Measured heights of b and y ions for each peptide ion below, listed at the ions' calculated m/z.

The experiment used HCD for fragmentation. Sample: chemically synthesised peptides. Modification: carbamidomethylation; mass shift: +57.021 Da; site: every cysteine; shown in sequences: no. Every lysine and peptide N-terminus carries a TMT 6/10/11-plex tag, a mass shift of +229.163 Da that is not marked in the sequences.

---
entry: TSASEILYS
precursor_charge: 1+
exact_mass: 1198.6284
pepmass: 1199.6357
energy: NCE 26
ms2:
- mz: 331.218
  intensity: 4
  annotation: "b1"
- mz: 418.250
  intensity: 4
  annotation: "b2"
- mz: 489.287
  intensity: 9
  annotation: "b3"
- mz: 576.319
  intensity: 8
  annotation: "b4"
- mz: 705.362
  intensity: 46
  annotation: "b5"
- mz: 818.446
  intensity: 76
  annotation: "b6"
- mz: 931.530
  intensity: 100
  annotation: "b7"
- mz: 1094.593
  intensity: 67
  annotation: "b8"

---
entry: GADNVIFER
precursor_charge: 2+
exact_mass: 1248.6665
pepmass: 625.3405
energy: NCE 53
ms2:
- mz: 175.119
  intensity: 64
  annotation: "y1"
- mz: 287.192
  intensity: 17
  annotation: "b1"
- mz: 304.162
  intensity: 7
  annotation: "y2"
- mz: 358.229
  intensity: 14
  annotation: "b2"
- mz: 451.230
  intensity: 6
  annotation: "y3"
- mz: 473.256
  intensity: 98
  annotation: "b3"
- mz: 564.314
  intensity: 2
  annotation: "y4"
- mz: 587.299
  intensity: 100
  annotation: "b4"
- mz: 663.382
  intensity: 2
  annotation: "y5"
- mz: 686.367
  intensity: 13
  annotation: "b5"
- mz: 777.425
  intensity: 4
  annotation: "y6"

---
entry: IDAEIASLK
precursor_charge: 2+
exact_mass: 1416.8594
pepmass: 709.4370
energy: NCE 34
ms2:
- mz: 343.254
  intensity: 53
  annotation: "b1"
- mz: 376.276
  intensity: 63
  annotation: "y1"
- mz: 458.281
  intensity: 100
  annotation: "b2"
- mz: 489.360
  intensity: 22
  annotation: "y2"
- mz: 529.318
  intensity: 22
  annotation: "b3"
- mz: 576.392
  intensity: 39
  annotation: "y3"
- mz: 647.429
  intensity: 55
  annotation: "y4"
- mz: 658.361
  intensity: 65
  annotation: "b4"
- mz: 760.513
  intensity: 33
  annotation: "y5"
- mz: 771.445
  intensity: 36
  annotation: "b5"
- mz: 842.482
  intensity: 24
  annotation: "b6"
- mz: 889.556
  intensity: 13
  annotation: "y6"
- mz: 929.514
  intensity: 16
  annotation: "b7"
- mz: 960.593
  intensity: 39
  annotation: "y7"
- mz: 1042.598
  intensity: 7
  annotation: "b8"
- mz: 1075.620
  intensity: 32
  annotation: "y8"

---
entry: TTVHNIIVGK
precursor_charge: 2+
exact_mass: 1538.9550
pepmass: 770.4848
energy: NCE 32
ms2:
- mz: 331.218
  intensity: 27
  annotation: "b1"
- mz: 376.276
  intensity: 56
  annotation: "y1"
- mz: 432.266
  intensity: 51
  annotation: "b2"
- mz: 433.297
  intensity: 80
  annotation: "y2"
- mz: 505.321
  intensity: 18
  annotation: "y7^2"
- mz: 531.334
  intensity: 97
  annotation: "b3"
- mz: 532.366
  intensity: 70
  annotation: "y3"
- mz: 645.450
  intensity: 81
  annotation: "y4"
- mz: 668.393
  intensity: 49
  annotation: "b4"
- mz: 758.534
  intensity: 49
  annotation: "y5"
- mz: 782.436
  intensity: 62
  annotation: "b5"
- mz: 872.577
  intensity: 67
  annotation: "y6"
- mz: 895.520
  intensity: 46
  annotation: "b6"
- mz: 1008.604
  intensity: 50
  annotation: "b7"
- mz: 1009.636
  intensity: 100
  annotation: "y7"
- mz: 1107.672
  intensity: 30
  annotation: "b8"
- mz: 1108.704
  intensity: 19
  annotation: "y8"

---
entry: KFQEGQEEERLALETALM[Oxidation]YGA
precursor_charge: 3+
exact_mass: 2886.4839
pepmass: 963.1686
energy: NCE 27
ms2:
- mz: 147.076
  intensity: 2
  annotation: "y2"
- mz: 310.140
  intensity: 19
  annotation: "y3"
- mz: 431.781
  intensity: 2
  annotation: "b3^2"
- mz: 457.175
  intensity: 11
  annotation: "y4"
- mz: 496.302
  intensity: 3
  annotation: "b4^2"
- mz: 570.259
  intensity: 2
  annotation: "y5"
- mz: 641.296
  intensity: 1
  annotation: "y6"
- mz: 653.364
  intensity: 3
  annotation: "b7^2"
- mz: 717.885
  intensity: 4
  annotation: "b8^2"
- mz: 742.344
  intensity: 1
  annotation: "y7"
- mz: 782.406
  intensity: 3
  annotation: "b9^2"
- mz: 860.457
  intensity: 100
  annotation: "b10^2"
- mz: 916.999
  intensity: 3
  annotation: "b11^2"
- mz: 952.518
  intensity: 8
  annotation: "b12^2"
- mz: 1009.060
  intensity: 7
  annotation: "b13^2"
- mz: 1073.581
  intensity: 12
  annotation: "b14^2"
- mz: 1124.105
  intensity: 11
  annotation: "b15^2"
- mz: 1159.623
  intensity: 25
  annotation: "b16^2"
- mz: 1216.165
  intensity: 34
  annotation: "b17^2"
- mz: 1289.683
  intensity: 27
  annotation: "b18^2"

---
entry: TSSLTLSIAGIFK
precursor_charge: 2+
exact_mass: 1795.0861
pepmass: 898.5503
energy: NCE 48
ms2:
- mz: 331.218
  intensity: 55
  annotation: "b1"
- mz: 376.276
  intensity: 72
  annotation: "y1"
- mz: 418.250
  intensity: 56
  annotation: "b2"
- mz: 505.282
  intensity: 100
  annotation: "b3"
- mz: 523.344
  intensity: 44
  annotation: "y2"
- mz: 618.366
  intensity: 62
  annotation: "b4"
- mz: 693.450
  intensity: 16
  annotation: "y4"
- mz: 719.414
  intensity: 72
  annotation: "b5"
- mz: 764.487
  intensity: 16
  annotation: "y5"
- mz: 832.498
  intensity: 20
  annotation: "b6"
- mz: 919.530
  intensity: 34
  annotation: "b7"

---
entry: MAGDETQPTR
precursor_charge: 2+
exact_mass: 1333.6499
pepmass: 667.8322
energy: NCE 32
ms2:
- mz: 175.119
  intensity: 50
  annotation: "y1"
- mz: 361.211
  intensity: 50
  annotation: "b1"
- mz: 373.219
  intensity: 33
  annotation: "y3"
- mz: 432.248
  intensity: 33
  annotation: "b2"
- mz: 602.326
  intensity: 50
  annotation: "y5"
- mz: 604.296
  intensity: 100
  annotation: "b4"
- mz: 731.368
  intensity: 100
  annotation: "y6"
- mz: 733.339
  intensity: 50
  annotation: "b5"
- mz: 834.386
  intensity: 33
  annotation: "b6"
- mz: 903.417
  intensity: 33
  annotation: "y8"
- mz: 962.445
  intensity: 100
  annotation: "b7"
- mz: 974.454
  intensity: 83
  annotation: "y9"
- mz: 1160.546
  intensity: 33
  annotation: "b9"

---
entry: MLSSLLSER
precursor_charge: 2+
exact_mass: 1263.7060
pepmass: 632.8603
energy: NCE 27
ms2:
- mz: 175.119
  intensity: 100
  annotation: "y1"
- mz: 304.162
  intensity: 5
  annotation: "y2"
- mz: 361.211
  intensity: 41
  annotation: "b1"
- mz: 391.194
  intensity: 8
  annotation: "y3"
- mz: 474.295
  intensity: 20
  annotation: "b2"
- mz: 504.278
  intensity: 5
  annotation: "y4"
- mz: 561.327
  intensity: 10
  annotation: "b3"
- mz: 617.362
  intensity: 6
  annotation: "y5"
- mz: 648.359
  intensity: 13
  annotation: "b4"
- mz: 704.394
  intensity: 7
  annotation: "y6"
- mz: 761.443
  intensity: 21
  annotation: "b5"
- mz: 791.426
  intensity: 16
  annotation: "y7"
- mz: 874.527
  intensity: 26
  annotation: "b6"
- mz: 904.510
  intensity: 21
  annotation: "y8"
- mz: 961.559
  intensity: 9
  annotation: "b7"
- mz: 1090.602
  intensity: 19
  annotation: "b8"

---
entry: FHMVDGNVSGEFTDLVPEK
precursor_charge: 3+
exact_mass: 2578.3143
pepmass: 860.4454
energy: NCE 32
ms2:
- mz: 301.689
  intensity: 10
  annotation: "y3^2"
- mz: 351.223
  intensity: 1
  annotation: "y4^2"
- mz: 376.276
  intensity: 25
  annotation: "y1"
- mz: 377.239
  intensity: 1
  annotation: "b1"
- mz: 430.220
  intensity: 2
  annotation: "b5^2"
- mz: 458.731
  intensity: 3
  annotation: "b6^2"
- mz: 505.318
  intensity: 6
  annotation: "y2"
- mz: 514.298
  intensity: 5
  annotation: "b2"
- mz: 515.753
  intensity: 21
  annotation: "b7^2"
- mz: 565.287
  intensity: 16
  annotation: "b8^2"
- mz: 602.371
  intensity: 100
  annotation: "y3"
- mz: 608.803
  intensity: 7
  annotation: "b9^2"
- mz: 645.338
  intensity: 5
  annotation: "b3"
- mz: 701.440
  intensity: 16
  annotation: "y4"
- mz: 701.835
  intensity: 21
  annotation: "b11^2"
- mz: 744.406
  intensity: 7
  annotation: "b4"
- mz: 775.369
  intensity: 7
  annotation: "b12^2"
- mz: 814.524
  intensity: 5
  annotation: "y5"
- mz: 825.893
  intensity: 3
  annotation: "b13^2"
- mz: 832.441
  intensity: 7
  annotation: "y13^2"
- mz: 859.433
  intensity: 8
  annotation: "b5"
- mz: 883.406
  intensity: 28
  annotation: "b14^2"
- mz: 929.551
  intensity: 5
  annotation: "y6"
- mz: 939.948
  intensity: 3
  annotation: "b15^2"
- mz: 989.483
  intensity: 1
  annotation: "b16^2"
- mz: 1030.498
  intensity: 6
  annotation: "b7"
- mz: 1129.566
  intensity: 9
  annotation: "b8"
- mz: 1216.598
  intensity: 4
  annotation: "b9"
- mz: 1273.620
  intensity: 2
  annotation: "b10"
- mz: 1402.662
  intensity: 4
  annotation: "b11"

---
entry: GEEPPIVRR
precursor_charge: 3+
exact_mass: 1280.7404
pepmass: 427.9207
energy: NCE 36
ms2:
- mz: 175.119
  intensity: 45
  annotation: "y1"
- mz: 287.192
  intensity: 6
  annotation: "b1"
- mz: 320.716
  intensity: 22
  annotation: "y5^2"
- mz: 331.220
  intensity: 2
  annotation: "y2"
- mz: 369.243
  intensity: 54
  annotation: "y6^2"
- mz: 416.234
  intensity: 57
  annotation: "b2"
- mz: 430.288
  intensity: 5
  annotation: "y3"
- mz: 433.764
  intensity: 3
  annotation: "y7^2"
- mz: 543.373
  intensity: 6
  annotation: "y4"
- mz: 545.277
  intensity: 100
  annotation: "b3"
- mz: 640.425
  intensity: 19
  annotation: "y5"
- mz: 642.330
  intensity: 10
  annotation: "b4"
- mz: 737.478
  intensity: 7
  annotation: "y6"
- mz: 852.466
  intensity: 4
  annotation: "b6"

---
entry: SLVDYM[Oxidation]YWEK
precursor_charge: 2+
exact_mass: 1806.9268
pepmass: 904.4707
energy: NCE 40
ms2:
- mz: 317.202
  intensity: 61
  annotation: "b1"
- mz: 376.276
  intensity: 40
  annotation: "y1"
- mz: 430.286
  intensity: 60
  annotation: "b2"
- mz: 505.318
  intensity: 23
  annotation: "y2"
- mz: 529.355
  intensity: 24
  annotation: "b3"
- mz: 644.382
  intensity: 100
  annotation: "b4"
- mz: 691.398
  intensity: 18
  annotation: "y3"
- mz: 807.445
  intensity: 25
  annotation: "b5"
- mz: 854.461
  intensity: 12
  annotation: "y4"
- mz: 954.480
  intensity: 2
  annotation: "b6"